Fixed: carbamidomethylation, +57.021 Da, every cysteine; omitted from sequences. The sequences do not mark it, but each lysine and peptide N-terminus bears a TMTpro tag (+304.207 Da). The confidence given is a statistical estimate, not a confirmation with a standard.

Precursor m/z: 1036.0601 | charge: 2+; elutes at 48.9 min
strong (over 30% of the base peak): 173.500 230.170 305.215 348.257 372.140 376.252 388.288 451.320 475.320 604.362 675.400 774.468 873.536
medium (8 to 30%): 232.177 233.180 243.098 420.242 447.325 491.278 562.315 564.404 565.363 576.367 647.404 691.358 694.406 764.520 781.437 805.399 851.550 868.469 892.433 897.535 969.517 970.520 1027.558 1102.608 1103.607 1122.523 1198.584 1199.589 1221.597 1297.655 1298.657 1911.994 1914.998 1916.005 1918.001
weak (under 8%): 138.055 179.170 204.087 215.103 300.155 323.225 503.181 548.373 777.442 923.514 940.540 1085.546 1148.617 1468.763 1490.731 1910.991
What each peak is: 451.320: y1 +K, 565.363: y2 +N, 694.406: y3 +E, 781.437: y4 +S, 868.469: y5 +S, 969.517: y6 +T, 1198.584: y8 +ND, 1297.655: y9 +V, 376.252: b1 +A, 475.320: b2 +V, 604.362: b3 +E, 675.400: b4 +A, 774.468: b5 +V, 873.536: b6 +V, 1102.608: b8 +ND, 348.257: a1, 447.325: a2, 576.367: a3, 647.404: a4, 300.155: internal VEA, 305.215: cleaved tag, 970.520: y6 iso1, 1103.607: b8 iso1, 1199.589: y8 iso1
ID: AVEAVVNDTSSENK
Certainty: 99%
PTMs: only the fixed ones
Theoretical neutral mass: 2070.1090 Da
Precursor error: -1.6 ppm
Bonds covered: 12 of 13
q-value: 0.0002

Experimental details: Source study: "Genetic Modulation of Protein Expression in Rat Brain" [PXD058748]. Material from Rattus norvegicus was analysed. Recorded for this sample: material: whole brain. Enzyme: trypsin. Instrument = Orbitrap Fusion; fragmentation = HCD.